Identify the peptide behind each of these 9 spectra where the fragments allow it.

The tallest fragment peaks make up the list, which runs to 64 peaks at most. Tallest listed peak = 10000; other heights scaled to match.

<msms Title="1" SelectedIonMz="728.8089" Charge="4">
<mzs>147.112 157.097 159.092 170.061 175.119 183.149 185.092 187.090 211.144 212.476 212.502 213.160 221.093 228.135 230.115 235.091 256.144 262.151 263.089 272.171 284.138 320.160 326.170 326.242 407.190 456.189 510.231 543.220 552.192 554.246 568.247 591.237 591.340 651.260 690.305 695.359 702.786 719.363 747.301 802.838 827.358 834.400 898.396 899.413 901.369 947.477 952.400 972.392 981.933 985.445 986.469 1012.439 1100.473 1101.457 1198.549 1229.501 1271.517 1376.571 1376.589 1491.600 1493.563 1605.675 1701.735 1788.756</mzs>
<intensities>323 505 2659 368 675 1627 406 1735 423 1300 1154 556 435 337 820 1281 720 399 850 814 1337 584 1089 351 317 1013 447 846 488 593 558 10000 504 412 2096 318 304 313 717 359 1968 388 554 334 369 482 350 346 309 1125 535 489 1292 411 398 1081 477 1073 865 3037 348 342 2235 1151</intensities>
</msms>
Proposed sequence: MMYGVSPWGDSPIDFEDSAHVPC[+119.0041]PR
Posterior probability: 40%
Could also be: another sequence or form (60%)
Precursor neutral mass: 2911.206 Da
Marked peaks: 157.097 -> internal-GV; 159.092 -> imm. W; 175.119 -> y1; 183.149 -> internal-PI-CO; 185.092 -> internal-SP; 211.144 -> internal-PI; 221.093 -> internal-YG; 235.091 -> a2; 256.144 -> internal-PW-CO; 263.089 -> b2; 272.171 -> y2; 284.138 -> internal-PW; 320.160 -> internal-YGV; 326.170 -> internal-PID; 407.190 -> internal-YGVS; 456.189 -> internal-PWGD; 543.220 -> internal-PWGDS; 591.237 -> y4; 651.260 -> b6-H2O; 690.305 -> y5; 802.838 -> y13(2+); 827.358 -> y6; 898.396 -> y7; 952.400 -> b8; 972.392 -> y17-NH3(2+); 985.445 -> y8; 1100.473 -> y9; 1229.501 -> y10; 1376.571 -> y11; 1491.600 -> y12; 1701.735 -> y14; 1788.756 -> y15

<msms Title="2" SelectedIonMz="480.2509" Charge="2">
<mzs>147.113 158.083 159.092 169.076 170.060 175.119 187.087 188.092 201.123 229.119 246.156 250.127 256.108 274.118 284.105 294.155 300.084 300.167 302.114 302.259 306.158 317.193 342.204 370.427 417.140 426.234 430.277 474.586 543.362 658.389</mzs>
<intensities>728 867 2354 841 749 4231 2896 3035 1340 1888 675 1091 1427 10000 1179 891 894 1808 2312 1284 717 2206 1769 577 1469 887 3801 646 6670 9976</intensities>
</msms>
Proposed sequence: DWDLLAAR
Posterior probability: 99%
Elemental formula: C43H66N12O13
Theoretical neutral mass: 958.4872 Da
From protein: 116 kDa U5 small nuclear ribonucleoprotein component (EFTUD2, Q15029)
Precursor neutral mass: 958.487 Da
Specificity: one end was not made by the enzyme
Residues whose order the peaks leave open: D1-W2
Marked peaks: 159.092 -> imm. W; 175.119 -> y1; 201.123 -> internal-DL-CO; 229.119 -> internal-DL; 246.156 -> y2; 274.118 -> a2; 284.105 -> b2-H2O; 300.167 -> y3-NH3; 302.114 -> b2; 317.193 -> y3; 342.204 -> internal-DLL; 417.140 -> b3; 430.277 -> y4; 543.362 -> y5; 658.389 -> y6

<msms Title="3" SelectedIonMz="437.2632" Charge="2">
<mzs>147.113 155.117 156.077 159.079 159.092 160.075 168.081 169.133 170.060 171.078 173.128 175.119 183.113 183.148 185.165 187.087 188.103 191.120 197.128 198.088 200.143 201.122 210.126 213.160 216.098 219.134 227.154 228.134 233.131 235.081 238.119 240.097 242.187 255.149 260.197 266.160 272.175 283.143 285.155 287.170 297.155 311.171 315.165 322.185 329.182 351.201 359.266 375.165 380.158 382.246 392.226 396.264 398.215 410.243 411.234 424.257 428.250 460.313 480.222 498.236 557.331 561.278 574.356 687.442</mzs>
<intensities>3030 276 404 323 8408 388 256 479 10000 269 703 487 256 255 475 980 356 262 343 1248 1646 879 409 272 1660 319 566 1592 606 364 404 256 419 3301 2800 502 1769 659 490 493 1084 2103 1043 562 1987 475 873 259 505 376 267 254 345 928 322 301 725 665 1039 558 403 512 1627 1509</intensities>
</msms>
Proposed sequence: WLNTVLK
Posterior probability: 99%
Elemental formula: C42H68N10O10
Theoretical neutral mass: 872.5120 Da
From protein: PAX-interacting protein 1 (PAXIP1, Q6ZW49)
Precursor neutral mass: 872.512 Da
Specificity: one end was not made by the enzyme
Residues whose order the peaks leave open: none
Marked peaks: 147.113 -> y1; 159.092 -> imm. W; 242.187 -> y2-H2O; 260.197 -> y2; 272.175 -> a2; 297.155 -> internal-NTV-H2O; 311.171 -> internal-LNT-H2O; 315.165 -> internal-NTV; 329.182 -> internal-LNT; 359.266 -> y3; 428.250 -> internal-LNTV; 460.313 -> y4; 498.236 -> b4-NH3; 557.331 -> y5-NH3; 574.356 -> y5; 687.442 -> y6

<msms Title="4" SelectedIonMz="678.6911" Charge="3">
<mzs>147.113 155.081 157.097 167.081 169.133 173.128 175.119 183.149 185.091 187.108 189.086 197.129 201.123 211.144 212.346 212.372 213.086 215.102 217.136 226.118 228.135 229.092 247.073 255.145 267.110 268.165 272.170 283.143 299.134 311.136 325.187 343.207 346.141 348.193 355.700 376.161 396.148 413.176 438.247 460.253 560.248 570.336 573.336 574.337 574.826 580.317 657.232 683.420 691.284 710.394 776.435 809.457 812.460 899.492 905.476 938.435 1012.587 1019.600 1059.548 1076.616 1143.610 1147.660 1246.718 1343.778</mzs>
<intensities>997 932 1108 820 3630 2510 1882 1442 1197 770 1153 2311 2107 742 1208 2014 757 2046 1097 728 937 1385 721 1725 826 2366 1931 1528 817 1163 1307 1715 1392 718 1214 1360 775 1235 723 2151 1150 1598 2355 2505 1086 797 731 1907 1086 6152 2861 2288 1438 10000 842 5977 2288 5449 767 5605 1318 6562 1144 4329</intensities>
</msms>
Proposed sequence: PSNNFMPVAGPLVHLSTPR
Posterior probability: 99%
Elemental formula: C91H144N26O25S
Theoretical neutral mass: 2033.0517 Da
From protein: Methylcrotonoyl-CoA carboxylase subunit alpha, mitochondrial (MCCC1, Q96RQ3)
Precursor neutral mass: 2033.051 Da
Specificity: one end was not made by the enzyme
Residues whose order the peaks leave open: P1-S2, P11-L12, S16-T17
Marked peaks: 155.081 -> internal-GP; 157.097 -> a2; 167.081 -> b2-H2O; 169.133 -> internal-PV-CO; 173.128 -> internal-LS-CO; 175.119 -> y1; 183.149 -> internal-PL-CO; 185.091 -> b2; 189.086 -> internal-ST; 197.129 -> internal-PV; 201.123 -> internal-LS; 211.144 -> internal-PL; 226.118 -> internal-AGP; 228.135 -> internal-VAG; 229.092 -> internal-NN; 255.145 -> y2-NH3; 268.165 -> internal-PVA; 272.170 -> y2; 299.134 -> b3; 325.187 -> internal-PVAG; 355.700 -> y6(2+); 376.161 -> internal-NNF; 396.148 -> b4-NH3; 413.176 -> b4; 460.253 -> y4; 560.248 -> b5; 573.336 -> y5; 574.337 -> y11(2+); 691.284 -> b6; 710.394 -> y6; 809.457 -> y7; 1019.600 -> y9; 1076.616 -> y10; 1147.660 -> y11; 1246.718 -> y12; 1343.778 -> y13

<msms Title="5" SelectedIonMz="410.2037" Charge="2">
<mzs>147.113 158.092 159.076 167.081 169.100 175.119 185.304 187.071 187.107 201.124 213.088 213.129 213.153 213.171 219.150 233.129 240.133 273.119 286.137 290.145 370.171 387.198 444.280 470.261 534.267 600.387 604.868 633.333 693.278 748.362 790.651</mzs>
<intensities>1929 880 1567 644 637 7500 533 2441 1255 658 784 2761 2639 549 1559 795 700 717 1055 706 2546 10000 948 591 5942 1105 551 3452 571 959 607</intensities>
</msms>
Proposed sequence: ADVFPDR
Posterior probability: 99%
Elemental formula: C36H54N10O12
Theoretical neutral mass: 818.3923 Da
From protein: Methylcrotonoyl-CoA carboxylase beta chain, mitochondrial (MCCC2, Q9HCC0)
Precursor neutral mass: 818.393 Da
Specificity: one end was not made by the enzyme
Residues whose order the peaks leave open: none
Marked peaks: 158.092 -> y1-NH3; 159.076 -> a2; 175.119 -> y1; 187.071 -> b2; 213.088 -> internal-PD; 273.119 -> y2-NH3; 286.137 -> b3; 290.145 -> y2; 370.171 -> y3-NH3; 387.198 -> y3; 534.267 -> y4; 633.333 -> y5; 748.362 -> y6

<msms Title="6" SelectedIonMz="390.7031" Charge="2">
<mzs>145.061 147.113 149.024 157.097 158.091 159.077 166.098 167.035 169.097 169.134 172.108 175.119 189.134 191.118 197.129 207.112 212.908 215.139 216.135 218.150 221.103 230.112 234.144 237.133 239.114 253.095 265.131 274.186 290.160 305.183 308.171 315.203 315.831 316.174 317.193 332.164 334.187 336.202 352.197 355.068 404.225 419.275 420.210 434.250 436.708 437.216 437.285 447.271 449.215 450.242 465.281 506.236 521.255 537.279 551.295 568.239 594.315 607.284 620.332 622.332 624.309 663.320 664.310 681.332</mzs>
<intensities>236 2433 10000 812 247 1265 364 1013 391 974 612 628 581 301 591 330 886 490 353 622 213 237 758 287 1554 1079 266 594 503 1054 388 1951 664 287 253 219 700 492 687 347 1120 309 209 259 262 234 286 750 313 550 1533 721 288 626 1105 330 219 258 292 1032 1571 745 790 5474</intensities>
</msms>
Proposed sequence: VGSSNFR[Methyl]
Posterior probability: 90%
Elemental formula: C33H53N11O11
Theoretical neutral mass: 779.3926 Da
From protein: Keratin, type II cytoskeletal 8 (KRT8, P05787)
Precursor neutral mass: 779.392 Da
Residues whose order the peaks leave open: none
Marked peaks: 157.097 -> b2; 172.108 -> y1-NH3; 189.134 -> y1; 216.135 -> a3; 332.164 -> y6-H2O(2+); 336.202 -> y2; 450.242 -> y3; 537.279 -> y4; 607.284 -> y5-NH3; 624.309 -> y5; 663.320 -> y6-H2O; 664.310 -> y6-NH3; 681.332 -> y6

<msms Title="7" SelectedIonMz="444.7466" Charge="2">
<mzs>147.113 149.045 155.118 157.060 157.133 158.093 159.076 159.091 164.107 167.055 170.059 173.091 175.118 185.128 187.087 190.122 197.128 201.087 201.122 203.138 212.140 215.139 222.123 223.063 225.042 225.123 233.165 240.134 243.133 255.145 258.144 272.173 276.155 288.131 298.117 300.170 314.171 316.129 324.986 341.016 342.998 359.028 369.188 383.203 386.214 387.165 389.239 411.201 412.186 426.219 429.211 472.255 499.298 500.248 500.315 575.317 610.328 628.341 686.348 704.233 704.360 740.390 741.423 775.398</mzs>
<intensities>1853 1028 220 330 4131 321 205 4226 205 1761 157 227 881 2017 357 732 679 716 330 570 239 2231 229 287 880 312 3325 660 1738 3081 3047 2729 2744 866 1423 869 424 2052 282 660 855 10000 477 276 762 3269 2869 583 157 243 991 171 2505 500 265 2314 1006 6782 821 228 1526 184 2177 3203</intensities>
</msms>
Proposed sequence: LAEWLEK
Posterior probability: 99%
Elemental formula: C42H65N9O12
Theoretical neutral mass: 887.4753 Da
From protein: Acetyl-CoA carboxylase 1 (ACACA, Q13085)
Precursor neutral mass: 887.479 Da
Specificity: one end was not made by the enzyme
Residues whose order the peaks leave open: none
Marked peaks: 147.113 -> y1; 157.133 -> a2; 159.091 -> imm. W; 185.128 -> b2; 258.144 -> y2-H2O; 276.155 -> y2; 314.171 -> b3; 387.165 -> internal-AEW; 389.239 -> y3; 411.201 -> internal-EWL-H2O; 429.211 -> internal-EWL; 472.255 -> a4; 500.248 -> b4; 575.317 -> y4; 686.348 -> y5-H2O; 704.360 -> y5; 775.398 -> y6

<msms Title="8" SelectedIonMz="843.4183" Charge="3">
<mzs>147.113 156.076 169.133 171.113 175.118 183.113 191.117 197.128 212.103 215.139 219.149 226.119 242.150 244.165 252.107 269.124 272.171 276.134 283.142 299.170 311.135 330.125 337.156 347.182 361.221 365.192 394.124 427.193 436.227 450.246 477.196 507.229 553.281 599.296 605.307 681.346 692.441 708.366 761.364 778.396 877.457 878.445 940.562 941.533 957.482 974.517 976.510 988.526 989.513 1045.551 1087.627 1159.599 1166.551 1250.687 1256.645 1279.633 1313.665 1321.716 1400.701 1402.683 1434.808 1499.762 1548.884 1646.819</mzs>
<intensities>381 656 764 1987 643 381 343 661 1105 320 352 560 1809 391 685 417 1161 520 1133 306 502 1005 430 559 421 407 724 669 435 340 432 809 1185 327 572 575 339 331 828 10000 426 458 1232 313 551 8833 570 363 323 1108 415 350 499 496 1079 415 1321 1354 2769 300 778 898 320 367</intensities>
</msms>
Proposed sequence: IGAFYDDVFVSGPNAPVPQSGHPR as its M+1 isotope
Posterior probability: 99%
Elemental formula: C115H167N31O34
Theoretical neutral mass: 2526.2292 Da
From protein: Zinc finger protein 40 (HIVEP1, P15822)
Precursor neutral mass: 2527.233 Da (M+1 peak)
Residues whose order the peaks leave open: I1-G2, F4-V8, S20-H22
Marked peaks: 169.133 -> internal-PV-CO; 171.113 -> b2; 175.118 -> y1; 197.128 -> internal-PV; 212.103 -> internal-PN; 226.119 -> internal-PQ; 242.150 -> b3; 269.124 -> internal-GPN; 272.171 -> y2; 276.134 -> internal-GAF; 283.142 -> internal-PNA; 394.124 -> internal-YDD; 477.196 -> internal-DDVF; 507.229 -> internal-PQSGH; 553.281 -> y5; 681.346 -> y6; 761.364 -> y7-NH3; 778.396 -> y7; 877.457 -> y8; 957.482 -> y9-NH3; 974.517 -> y9; 1045.551 -> y10; 1159.599 -> y11; 1256.645 -> y12; 1313.665 -> y13; 1400.701 -> y14; 1499.762 -> y15; 1646.819 -> y16

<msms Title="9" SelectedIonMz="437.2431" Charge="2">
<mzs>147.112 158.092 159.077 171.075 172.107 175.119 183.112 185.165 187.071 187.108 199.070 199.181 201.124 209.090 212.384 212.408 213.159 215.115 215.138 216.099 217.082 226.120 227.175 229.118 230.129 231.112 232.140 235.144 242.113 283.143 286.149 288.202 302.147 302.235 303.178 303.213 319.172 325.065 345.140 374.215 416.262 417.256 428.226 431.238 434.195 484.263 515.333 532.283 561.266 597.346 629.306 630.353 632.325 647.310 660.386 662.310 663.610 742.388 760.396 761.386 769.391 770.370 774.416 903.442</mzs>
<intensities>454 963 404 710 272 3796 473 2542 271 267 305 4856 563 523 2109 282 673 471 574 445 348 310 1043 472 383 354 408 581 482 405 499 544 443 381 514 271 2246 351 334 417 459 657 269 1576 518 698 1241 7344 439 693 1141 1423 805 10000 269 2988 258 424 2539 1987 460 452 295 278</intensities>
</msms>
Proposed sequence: ILDTGAAGR
Posterior probability: 99%
Elemental formula: C36H64N12O13
Theoretical neutral mass: 872.4716 Da
From protein: Protein disulfide-isomerase A6 (PDIA6, Q15084)
Precursor neutral mass: 872.472 Da
Specificity: one end was not made by the enzyme
Residues whose order the peaks leave open: none
Marked peaks: 158.092 -> y1-NH3; 159.077 -> internal-TG; 175.119 -> y1; 199.070 -> internal-DT-H2O; 199.181 -> a2; 201.124 -> internal-LD-CO; 215.115 -> y2-NH3; 217.082 -> internal-DT; 227.175 -> b2; 229.118 -> internal-LD; 232.140 -> y2; 286.149 -> y3-NH3; 303.178 -> y3; 345.140 -> internal-DTGA; 374.215 -> y4; 431.238 -> y5; 532.283 -> y6; 629.306 -> y7-H2O; 647.310 -> y7; 742.388 -> y8-H2O; 760.396 -> y8

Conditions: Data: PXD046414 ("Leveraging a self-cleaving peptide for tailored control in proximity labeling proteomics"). Organism: Homo sapiens. TurboID proximity labeling with a T2A self-cleaving peptide (split) versus a non-cleaving mutant (link) design, so that the protein of interest is present in both the experimental and control setups at matched expression levels. It was applied to the glucocorticoid receptor and the SARS-CoV-2 nucleocapsid and NSP7 proteins in doxycycline-inducible human cells. Biotinylated proteins were enriched on streptavidin and identified by LC-MS/MS. The proteins had been digested by trypsin. The spectra were recorded on Q Exactive HF. Peaks come from MaxQuant's processed lists, in which most multiply charged fragments are given as 1+.